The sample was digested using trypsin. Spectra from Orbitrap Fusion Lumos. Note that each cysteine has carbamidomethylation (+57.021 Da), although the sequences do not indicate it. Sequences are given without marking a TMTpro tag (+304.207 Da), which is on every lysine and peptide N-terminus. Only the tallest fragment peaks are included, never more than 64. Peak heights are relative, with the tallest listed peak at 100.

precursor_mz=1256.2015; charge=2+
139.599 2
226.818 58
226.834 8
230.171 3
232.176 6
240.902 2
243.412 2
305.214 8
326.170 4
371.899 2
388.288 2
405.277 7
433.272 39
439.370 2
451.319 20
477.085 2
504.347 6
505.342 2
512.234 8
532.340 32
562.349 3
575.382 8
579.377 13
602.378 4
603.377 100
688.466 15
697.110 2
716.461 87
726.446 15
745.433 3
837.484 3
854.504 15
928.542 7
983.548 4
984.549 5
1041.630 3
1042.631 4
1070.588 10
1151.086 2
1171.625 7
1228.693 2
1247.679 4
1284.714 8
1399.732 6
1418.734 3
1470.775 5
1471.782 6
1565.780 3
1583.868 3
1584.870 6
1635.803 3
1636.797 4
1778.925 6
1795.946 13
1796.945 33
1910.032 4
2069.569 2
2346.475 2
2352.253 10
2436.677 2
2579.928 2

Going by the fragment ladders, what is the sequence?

The neutral mass calculated from the precursor m/z 1256.2015 and charge 2+ is 2510.388 Da.

y ladder as read from the C-terminus, with water plus a proton (19.018) as the base:
y1 451.319: +432.301 = K(+304.21)
y2 579.377: +128.058 = Q
y3 726.446: +147.069 = F
y4 854.504: +128.058 = Q
y5 983.548: +129.044 = E
y6 1070.588: +87.040 = S
y7 1171.625: +101.037 = T
y8 1284.714: +113.089 = L/I
y9 1399.732: +115.018 = D
y10 1470.775: +71.043 = A
y11 1583.868: +113.093 = L/I
y13 1795.946: +212.078 = possibly D + P
Interval from the last y ion to the full peptide (MH+): 715.45 = a gap (residues unknown)

b ladder, read from the N-terminal end, beginning with a proton (1.007):
b1 433.272: +432.265 = Q with the terminal +304.21
b2 532.340: +99.068 = V
b3 603.377: +71.037 = A
b4 716.461: +113.084 = L/I
b6 928.542: +212.081 = possibly D + P
b7 1041.630: +113.088 = L/I

These singly charged ions give only part of the sequence: QVAL{212.081}LADLTSEQFQK. Any L could be I.

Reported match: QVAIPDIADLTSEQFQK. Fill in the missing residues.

PD weighs 212.080, for the gap of 212.081.
Its calculated mass is 2510.388 Da, and the precursor gives 2510.388.

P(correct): 0.99
Ions assigned:
305.21	cleaved tag
326.17	internal-IPD
405.28	a1
433.27	b1
451.32	y1
504.35	a2
512.23	internal-PDIAD
532.34	b2
562.35	y2-17
575.38	a3
579.38	y2
603.38	b3
688.47	a4
716.46	b4
726.45	y3
837.48	y4-17
854.50	y4
928.54	b6
983.55	y5
1041.63	b7
1070.59	y6
1171.63	y7
1247.68	precursor-17(2+)
1284.71	y8
1399.73	y9
1470.78	y10
1471.78	y10+i
1583.87	y11
1778.93	y13-17
1795.95	y13